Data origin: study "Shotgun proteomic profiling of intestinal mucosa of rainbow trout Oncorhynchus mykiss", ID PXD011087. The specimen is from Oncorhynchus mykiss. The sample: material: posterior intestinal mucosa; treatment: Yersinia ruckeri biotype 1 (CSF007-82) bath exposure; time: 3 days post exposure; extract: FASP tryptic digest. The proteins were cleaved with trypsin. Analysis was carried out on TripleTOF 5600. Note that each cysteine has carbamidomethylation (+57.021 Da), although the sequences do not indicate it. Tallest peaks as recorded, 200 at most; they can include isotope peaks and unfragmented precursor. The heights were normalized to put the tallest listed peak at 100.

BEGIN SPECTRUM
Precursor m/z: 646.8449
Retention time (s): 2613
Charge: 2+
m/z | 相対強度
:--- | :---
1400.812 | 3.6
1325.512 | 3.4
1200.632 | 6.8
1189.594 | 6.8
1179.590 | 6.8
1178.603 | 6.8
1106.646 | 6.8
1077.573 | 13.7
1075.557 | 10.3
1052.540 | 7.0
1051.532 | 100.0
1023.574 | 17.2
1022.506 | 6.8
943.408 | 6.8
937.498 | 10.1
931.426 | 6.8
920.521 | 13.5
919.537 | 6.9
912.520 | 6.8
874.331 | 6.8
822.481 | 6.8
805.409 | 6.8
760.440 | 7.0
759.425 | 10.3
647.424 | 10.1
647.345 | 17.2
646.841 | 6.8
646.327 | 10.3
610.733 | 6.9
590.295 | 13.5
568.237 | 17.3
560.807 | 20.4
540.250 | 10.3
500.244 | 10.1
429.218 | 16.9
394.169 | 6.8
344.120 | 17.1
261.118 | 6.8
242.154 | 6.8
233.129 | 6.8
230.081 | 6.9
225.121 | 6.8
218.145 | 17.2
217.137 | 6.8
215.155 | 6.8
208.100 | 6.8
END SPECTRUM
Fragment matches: 822.481 (y7); 937.498 (y8); 1051.532 (y9); 1179.590 (y10); 590.295 (y10 2+); 242.154 (b2); 1075.557 (b9); 225.121 (b2-NH3); 568.237 (b5-NH3); 646.841 (precursor 2+); 344.120 (NDN internal); 1052.540 (y9 isotope)
What it could be:
- LQNDNIYTIAK [high]
Modifications: none; Chemical formula: C57H93N15O19; Calculated monoisotopic mass: 1291.6772 Da; Mass error: -1.5 ppm; Matched intensity: 40%; Backbone bonds with an ion: 5 of 10; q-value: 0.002